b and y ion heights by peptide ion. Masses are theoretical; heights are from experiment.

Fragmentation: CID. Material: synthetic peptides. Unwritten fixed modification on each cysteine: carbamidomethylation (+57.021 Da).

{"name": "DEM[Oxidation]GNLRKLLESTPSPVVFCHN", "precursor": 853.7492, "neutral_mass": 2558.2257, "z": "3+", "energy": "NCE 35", "masses": [245.077, 270.120, 289.113, 388.181, 392.112, 430.150, 436.708, 449.134, 480.224, 528.750, 537.274, 563.177, 577.219, 579.274, 593.816, 622.790, 658.337, 676.261, 676.287, 687.311, 701.853, 743.853, 752.377, 775.356, 800.395, 800.904, 864.443, 872.408, 942.480, 942.493, 959.440, 960.457, 992.014, 999.035, 1056.057, 1056.493, 1065.549, 1073.541, 1145.564, 1157.541, 1186.625, 1214.093, 1222.607, 1244.573, 1315.667, 1373.615, 1402.699, 1486.699, 1503.747, 1600.800, 1687.832, 1727.879], "heights": [20, 40, 5, 8, 46, 74, 45, 38, 32, 138, 98, 63, 161, 61, 62, 62, 195, 247, 247, 112, 59, 291, 528, 169, 288, 288, 57, 262, 158, 158, 163, 141, 230, 69, 90, 999, 84, 168, 91, 154, 66, 80, 64, 135, 57, 51, 19, 43, 34, 2, 3, 1], "annotation": ["b2", "y2", "y4++", "y6++", "b3", "y3", "y7++", "b4", "y8++", "y9++", "b9++", "b5", "y4", "y10++", "b10++", "y11++", "b11++", "b6", "y5", "y12++", "b12++", "y13++", "b13++", "y6", "y14++", "b14++", "y15++", "y7", "b17++", "y16++", "y8", "b8", "b18++", "y17++", "y18++", "y9", "b19++", "b9", "b20++", "y10", "b10", "b21++", "y21++", "y11", "b11", "y12", "b12", "y13", "b13", "b14", "b15", "y15"]}

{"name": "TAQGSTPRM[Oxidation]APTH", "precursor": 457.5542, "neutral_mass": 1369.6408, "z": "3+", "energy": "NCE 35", "masses": [129.066, 156.077, 173.092, 177.592, 257.124, 286.628, 301.151, 354.177, 358.172, 364.679, 400.206, 413.205, 425.214, 463.729, 473.724, 507.245, 509.243, 535.756, 546.252, 557.769, 572.250, 599.785, 608.293, 635.304, 643.305, 728.351, 799.406, 825.404, 926.451, 1114.531], "heights": [1, 11, 158, 1, 1, 1, 34, 7, 13, 2, 616, 110, 3, 18, 1, 71, 2, 915, 4, 1, 3, 999, 8, 72, 1, 1, 1, 3, 1, 1], "annotation": ["y2++", "y1", "b2", "y3++", "y2", "y5++", "b3", "y3", "b4", "y6++", "b8++", "y7++", "y4", "y8++", "b9++", "y9++", "b10++", "y10++", "b6", "b11++", "y5", "y11++", "b12++", "y12++", "b7", "y6", "b8", "y7", "y8", "b11"]}

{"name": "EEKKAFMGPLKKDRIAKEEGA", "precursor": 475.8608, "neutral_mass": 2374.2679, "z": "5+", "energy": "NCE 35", "masses": [147.076, 172.432, 194.097, 196.111, 245.134, 258.145, 259.092, 267.132, 276.119, 288.814, 291.831, 293.663, 302.650, 307.821, 330.173, 340.172, 359.193, 367.198, 372.872, 377.867, 387.187, 405.162, 415.570, 437.243, 453.265, 461.229, 463.264, 485.616, 494.757, 501.606, 504.623, 509.755, 515.282, 533.257, 548.303, 553.640, 558.804, 566.297, 586.320, 597.326, 604.294, 621.005, 622.852, 630.344, 657.712, 663.703, 679.394, 694.392, 706.401, 717.378, 733.388, 743.740, 749.416, 756.431, 762.747, 821.951, 829.956, 864.428, 873.479, 886.498, 921.450, 922.017, 988.506, 1116.601, 1131.587], "heights": [9, 2, 1, 1, 2, 17, 8, 4, 37, 5, 7, 7, 3, 3, 5, 14, 3, 73, 51, 11, 19, 15, 62, 168, 102, 83, 999, 54, 99, 44, 90, 30, 43, 82, 350, 164, 287, 52, 50, 181, 50, 71, 110, 20, 19, 29, 17, 20, 5, 11, 7, 4, 6, 24, 3, 7, 1, 1, 6, 2, 1, 1, 4, 1, 2], "annotation": ["y2", "b4+++", "b3++", "b5+++", "b6+++", "b4++", "b2", "y5++", "y3", "b7+++", "y8+++", "b5++", "y6++", "b8+++", "y9+++", "b9+++", "y7++", "b6++", "y10+++", "b10+++", "b3", "y4", "y11+++", "y8++", "y12+++", "b8++", "b12+++", "y13+++", "y9++", "b13+++", "y14+++", "b9++", "b4", "y5", "y15+++", "b14+++", "y10++", "b10++", "b5", "y16+++", "y6", "y17+++", "y11++", "b11++", "b17+++", "y18+++", "y12++", "b12++", "y19+++", "y7", "b6", "b19+++", "y20+++", "y14++", "b20+++", "y15++", "b14++", "b7", "y8", "b15++", "b8", "b16++", "y9", "y10", "b10"]}

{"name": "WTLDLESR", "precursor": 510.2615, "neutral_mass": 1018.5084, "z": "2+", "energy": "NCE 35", "masses": [175.119, 262.151, 288.134, 310.156, 366.698, 391.194, 401.218, 417.222, 504.278, 516.245, 619.305, 629.329, 732.389, 758.372, 833.436, 845.404], "heights": [16, 212, 285, 1, 18, 276, 11, 3, 141, 12, 264, 30, 999, 41, 140, 5], "annotation": ["y1", "y2", "b2", "y5++", "y6++", "y3", "b3", "y7++", "y4", "b4", "y5", "b5", "y6", "b6", "y7", "b7"]}

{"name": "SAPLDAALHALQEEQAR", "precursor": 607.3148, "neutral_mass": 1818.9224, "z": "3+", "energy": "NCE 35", "masses": [175.119, 246.156, 252.132, 256.129, 316.654, 369.213, 374.215, 380.683, 437.225, 438.732, 472.743, 474.251, 484.240, 503.257, 530.793, 541.273, 594.822, 597.815, 626.314, 632.300, 633.333, 659.344, 668.852, 723.865, 726.365, 739.398, 760.358, 782.908, 787.894, 823.413, 831.434, 866.952, 873.442, 876.457, 944.480, 947.495, 1060.579, 1081.538, 1188.637, 1265.660], "heights": [7, 23, 1, 7, 6, 13, 55, 28, 8, 19, 12, 49, 8, 60, 131, 30, 63, 22, 6, 111, 77, 84, 71, 89, 186, 12, 166, 95, 93, 87, 999, 2, 7, 8, 9, 49, 30, 1, 5, 1], "annotation": ["y1", "y2", "y4++", "b3", "y5++", "b4", "y3", "y6++", "y7++", "b9++", "y8++", "b10++", "b5", "y4", "b11++", "y9++", "b12++", "y10++", "b7", "y5", "y11++", "b13++", "y12++", "b14++", "y13++", "b8", "y6", "y14++", "b15++", "b16++", "y15++", "y16++", "y7", "b9", "y8", "b10", "b11", "y9", "b12", "y11"]}

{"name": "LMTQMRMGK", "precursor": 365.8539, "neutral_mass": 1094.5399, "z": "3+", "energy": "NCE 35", "masses": [147.113, 245.132, 246.142, 311.662, 335.175, 346.180, 375.691, 381.193, 426.215, 474.238, 475.224, 491.735, 605.279, 622.316, 851.423], "heights": [12, 93, 21, 12, 9, 21, 7, 3, 999, 9, 6, 356, 2, 8, 1], "annotation": ["y1", "b2", "y4++", "y5++", "y3", "b3", "y6++", "b6++", "y7++", "b4", "b8++", "y8++", "b5", "y5", "y7"]}

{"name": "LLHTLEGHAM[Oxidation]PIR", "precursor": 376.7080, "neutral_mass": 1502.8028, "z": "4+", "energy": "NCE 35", "masses": [144.605, 175.119, 182.621, 193.132, 227.175, 233.145, 247.467, 266.649, 288.203, 289.687, 301.168, 302.168, 309.489, 324.847, 347.183, 354.208, 364.234, 370.697, 380.866, 385.256, 399.208, 406.210, 426.552, 443.904, 451.248, 464.247, 486.767, 520.271, 532.291, 560.284, 570.795, 578.366, 603.328, 608.811, 639.325, 707.409, 740.387, 764.430, 797.409, 926.451, 1039.535], "heights": [1, 16, 5, 11, 18, 9, 1, 84, 3, 22, 5, 59, 5, 25, 19, 17, 53, 35, 3, 137, 202, 1, 240, 4, 47, 999, 38, 92, 19, 13, 171, 5, 19, 5, 4, 2, 1, 1, 2, 1, 1], "annotation": ["y2++", "y1", "b3++", "y3++", "b2", "b4++", "y6+++", "y4++", "y2", "b5++", "b8+++", "y5++", "y8+++", "b9+++", "y9+++", "b6++", "b3", "y6++", "y10+++", "y3", "y7++", "b11+++", "y11+++", "b12+++", "b8++", "y12+++", "b9++", "y9++", "y4", "b10++", "y10++", "b5", "y5", "b11++", "y11++", "b6", "y6", "b7", "y7", "y8", "y9"]}

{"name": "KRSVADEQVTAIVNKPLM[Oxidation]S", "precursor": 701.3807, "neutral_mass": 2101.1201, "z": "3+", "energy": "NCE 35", "masses": [253.085, 271.674, 285.203, 296.162, 329.188, 353.184, 366.169, 372.235, 402.718, 457.738, 459.260, 463.222, 471.304, 507.272, 542.341, 545.302, 557.796, 591.317, 593.315, 594.836, 649.857, 657.368, 705.360, 723.387, 756.412, 786.410, 804.428, 816.419, 820.460, 865.953, 868.986, 909.469, 914.469, 917.512, 925.528, 987.520, 988.550, 1013.537, 1089.597, 1114.585, 1185.622, 1188.666, 1298.706, 1316.724, 1397.775, 1445.767], "heights": [51, 3, 42, 28, 41, 45, 12, 44, 48, 82, 45, 204, 89, 200, 92, 85, 278, 252, 504, 89, 999, 292, 18, 98, 212, 106, 444, 189, 242, 286, 33, 21, 149, 396, 202, 418, 276, 60, 126, 32, 28, 27, 7, 12, 10, 7], "annotation": ["y2", "b5++", "b2", "y5++", "b6++", "y6++", "y3", "b3", "y7++", "b8++", "y8++", "y4", "b4", "b9++", "b5", "y10++", "b10++", "y5", "b11++", "y11++", "b12++", "b6", "y6", "y13++", "b14++", "b7", "y7", "y15++", "b15++", "y16++", "b16++", "y17++", "b8", "y8", "b17++", "y18++", "y9", "b9", "y10", "b10", "b11", "y11", "b12", "y12", "b13", "y13"]}

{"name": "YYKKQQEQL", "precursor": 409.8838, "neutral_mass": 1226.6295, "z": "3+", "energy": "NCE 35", "masses": [132.102, 228.118, 260.160, 292.166, 327.134, 356.195, 389.203, 420.224, 451.259, 455.229, 484.745, 517.262, 532.790, 548.775, 583.324, 711.382, 773.415, 839.441, 968.484], "heights": [66, 1, 7, 3, 61, 15, 893, 18, 36, 4, 68, 5, 68, 999, 11, 1, 1, 2, 1], "annotation": ["y1", "b3++", "y2", "b4++", "b2", "b5++", "y3", "b6++", "y7++", "b3", "b7++", "y4", "y8++", "b8++", "b4", "b5", "y6", "b6", "b7"]}

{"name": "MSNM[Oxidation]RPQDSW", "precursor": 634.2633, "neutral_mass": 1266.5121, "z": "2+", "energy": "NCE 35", "masses": [205.097, 219.080, 292.129, 333.123, 367.160, 407.156, 431.189, 468.206, 480.158, 488.702, 525.227, 532.218, 535.215, 568.743, 733.312, 788.369, 861.371, 935.404, 976.398, 1049.447, 1063.430, 1136.479], "heights": [187, 28, 370, 46, 4, 44, 195, 30, 173, 161, 235, 999, 25, 185, 28, 200, 283, 100, 464, 102, 228, 81], "annotation": ["y1", "b2", "y2", "b3", "b6++", "y3", "b7++", "y7++", "b4", "b8++", "y8++", "b9++", "y4", "y9++", "b6", "y6", "b7", "y7", "b8", "y8", "b9", "y9"]}

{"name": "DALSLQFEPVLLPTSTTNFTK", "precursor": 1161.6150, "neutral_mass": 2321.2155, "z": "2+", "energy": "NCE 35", "masses": [387.187, 395.229, 500.271, 509.272, 610.320, 628.330, 661.372, 709.898, 711.367, 774.419, 775.398, 798.399, 899.447, 904.441, 911.983, 996.500, 1001.494, 1068.583, 1100.562, 1109.584, 1213.646, 1222.668, 1321.736, 1326.730, 1418.789, 1423.783, 1524.831, 1547.832, 1611.863, 1694.900, 1712.911, 1813.958, 1822.958, 1928.001, 1936.043], "heights": [2, 9, 13, 10, 18, 21, 1, 2, 21, 34, 73, 35, 8, 241, 28, 999, 9, 39, 88, 345, 169, 145, 10, 442, 716, 7, 19, 221, 6, 153, 11, 11, 38, 6, 1], "annotation": ["b4", "y3", "b5", "y4", "y5", "b6", "y12++", "y13++", "y6", "y14++", "b7", "y7", "y8", "b8", "y16++", "y9", "b9", "y19++", "b10", "y10", "b11", "y11", "y12", "b12", "y13", "b13", "b14", "y14", "b15", "y15", "b16", "b17", "y16", "b18", "y17"]}

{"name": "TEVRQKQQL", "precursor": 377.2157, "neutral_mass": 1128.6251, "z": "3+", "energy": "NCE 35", "masses": [132.102, 231.098, 243.637, 260.160, 307.666, 330.166, 371.714, 388.219, 400.741, 435.743, 450.275, 486.267, 499.773, 514.796, 516.314, 614.326, 644.373, 742.421, 800.474], "heights": [20, 250, 10, 4, 4, 11, 406, 2, 63, 23, 999, 4, 163, 320, 9, 1, 2, 1, 1], "annotation": ["y1", "b2", "b4++", "y2", "b5++", "b3", "b6++", "y3", "y6++", "b7++", "y7++", "b4", "b8++", "y8++", "y4", "b5", "y5", "b6", "y6"]}

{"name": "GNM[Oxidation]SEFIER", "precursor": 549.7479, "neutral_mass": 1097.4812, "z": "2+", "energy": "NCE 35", "masses": [172.072, 175.119, 282.661, 304.162, 319.107, 347.182, 390.698, 406.139, 417.246, 464.216, 521.237, 535.182, 564.314, 682.250, 693.357, 780.389, 795.334, 924.377, 927.424], "heights": [37, 117, 5, 627, 223, 4, 26, 81, 330, 999, 116, 340, 695, 94, 333, 863, 285, 113, 180], "annotation": ["b2", "y1", "y4++", "y2", "b3", "y5++", "y6++", "b4", "y3", "y7++", "y8++", "b5", "y4", "b6", "y5", "y6", "b7", "b8", "y7"]}